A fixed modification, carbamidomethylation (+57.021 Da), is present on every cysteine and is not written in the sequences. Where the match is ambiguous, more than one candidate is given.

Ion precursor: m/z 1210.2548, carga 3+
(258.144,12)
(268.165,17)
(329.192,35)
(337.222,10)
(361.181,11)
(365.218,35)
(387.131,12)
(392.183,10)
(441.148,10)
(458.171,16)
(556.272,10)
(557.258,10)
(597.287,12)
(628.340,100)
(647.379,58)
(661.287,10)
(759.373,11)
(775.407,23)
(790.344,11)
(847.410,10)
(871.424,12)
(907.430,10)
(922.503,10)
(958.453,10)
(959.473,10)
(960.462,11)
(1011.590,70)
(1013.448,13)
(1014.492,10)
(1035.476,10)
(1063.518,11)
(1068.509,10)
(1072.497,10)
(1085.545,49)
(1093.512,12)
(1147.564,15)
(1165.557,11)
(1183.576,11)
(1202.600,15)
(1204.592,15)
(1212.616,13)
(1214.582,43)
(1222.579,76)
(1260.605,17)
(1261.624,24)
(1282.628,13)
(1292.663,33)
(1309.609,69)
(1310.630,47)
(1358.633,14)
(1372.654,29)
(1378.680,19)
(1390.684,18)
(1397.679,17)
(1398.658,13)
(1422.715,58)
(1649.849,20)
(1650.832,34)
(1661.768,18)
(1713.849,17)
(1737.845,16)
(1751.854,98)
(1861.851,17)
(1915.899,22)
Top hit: M(ox)TGVGGRPELILEAASDPTGPWYEYGFNFKPGR, 0.60
Fragment annotation:
(258.144,12) (?)
(268.165,17) (?)
(329.192,35) (y3+)
(337.222,10) (?)
(361.181,11) (?)
(365.218,35) (?)
(387.131,12) (?)
(392.183,10) (?)
(441.148,10) (?)
(458.171,16) (?)
(556.272,10) (?)
(557.258,10) (?)
(597.287,12) (?)
(628.340,100) (?)
(647.379,58) (?)
(661.287,10) (?)
(759.373,11) (?)
(775.407,23) (?)
(790.344,11) (?)
(847.410,10) (?)
(871.424,12) (?)
(907.430,10) (?)
(922.503,10) (y8+)
(958.453,10) (y16++)
(959.473,10) (?)
(960.462,11) (?)
(1011.590,70) (?)
(1013.448,13) (?)
(1014.492,10) (b10+)
(1035.476,10) (?)
(1063.518,11) (?)
(1068.509,10) (y9-NH3+)
(1072.497,10) (?)
(1085.545,49) (y9+)
(1093.512,12) (?)
(1147.564,15) (?)
(1165.557,11) (?)
(1183.576,11) (?)
(1202.600,15) (?)
(1204.592,15) (precursor-NH3+++)
(1212.616,13) (?)
(1214.582,43) (y10+)
(1222.579,76) (?)
(1260.605,17) (?)
(1261.624,24) (?)
(1282.628,13) (?)
(1292.663,33) (?)
(1309.609,69) (?)
(1310.630,47) (?)
(1358.633,14) (?)
(1372.654,29) (?)
(1378.680,19) (?)
(1390.684,18) (?)
(1397.679,17) (?)
(1398.658,13) (?)
(1422.715,58) (b14-H2O+)
(1649.849,20) (?)
(1650.832,34) (?)
(1661.768,18) (?)
(1713.849,17) (b17+)
(1737.845,16) (?)
(1751.854,98) (?)
(1861.851,17) (?)
(1915.899,22) (y16+)

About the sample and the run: The sample originates from Schistosoma mansoni. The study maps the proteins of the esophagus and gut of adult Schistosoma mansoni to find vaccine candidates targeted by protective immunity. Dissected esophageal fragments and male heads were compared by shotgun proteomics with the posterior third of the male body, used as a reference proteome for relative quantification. The digest was prepared with trypsin.